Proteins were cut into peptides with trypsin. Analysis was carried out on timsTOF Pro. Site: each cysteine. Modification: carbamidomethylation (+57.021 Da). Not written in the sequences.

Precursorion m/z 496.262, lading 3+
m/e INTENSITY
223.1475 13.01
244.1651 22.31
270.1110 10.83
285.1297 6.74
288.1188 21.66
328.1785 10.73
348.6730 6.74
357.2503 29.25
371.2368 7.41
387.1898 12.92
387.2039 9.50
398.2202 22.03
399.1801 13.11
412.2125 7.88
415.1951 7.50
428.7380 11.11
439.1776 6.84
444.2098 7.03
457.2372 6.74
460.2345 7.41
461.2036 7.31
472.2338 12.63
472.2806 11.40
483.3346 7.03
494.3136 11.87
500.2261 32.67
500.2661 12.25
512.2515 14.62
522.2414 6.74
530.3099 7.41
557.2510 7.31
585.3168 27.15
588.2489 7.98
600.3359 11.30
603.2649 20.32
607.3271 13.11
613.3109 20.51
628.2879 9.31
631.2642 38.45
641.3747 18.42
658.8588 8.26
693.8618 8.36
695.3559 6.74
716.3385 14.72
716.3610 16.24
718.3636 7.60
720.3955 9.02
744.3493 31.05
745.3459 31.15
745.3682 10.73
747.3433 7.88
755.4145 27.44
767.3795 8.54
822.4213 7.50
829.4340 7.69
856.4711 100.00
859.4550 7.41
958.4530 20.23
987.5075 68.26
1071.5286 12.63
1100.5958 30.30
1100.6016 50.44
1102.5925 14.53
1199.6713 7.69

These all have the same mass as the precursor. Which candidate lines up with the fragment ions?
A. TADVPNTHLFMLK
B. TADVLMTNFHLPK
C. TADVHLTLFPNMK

(B)
b and y ion matches: 5 for A, 14 for B and 5 for C.

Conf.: 99%
Ions assigned:
244.1651 → y2
270.1110 → b3-H2O
288.1188 → b3
357.2503 → y3
387.1898 → b4
398.2202 → internal FHL
399.1801 → internal NFH
428.7380 → y7²⁺
472.2806 → a5
494.3136 → y4
500.2261 → internal TNFH
500.2661 → b5
557.2510 → b10-NH3²⁺
600.3359 → y10²⁺
613.3109 → b6-H2O
641.3747 → y5
755.4145 → y6
856.4711 → y7
987.5075 → y8
1100.5958 → y9
1199.6713 → y10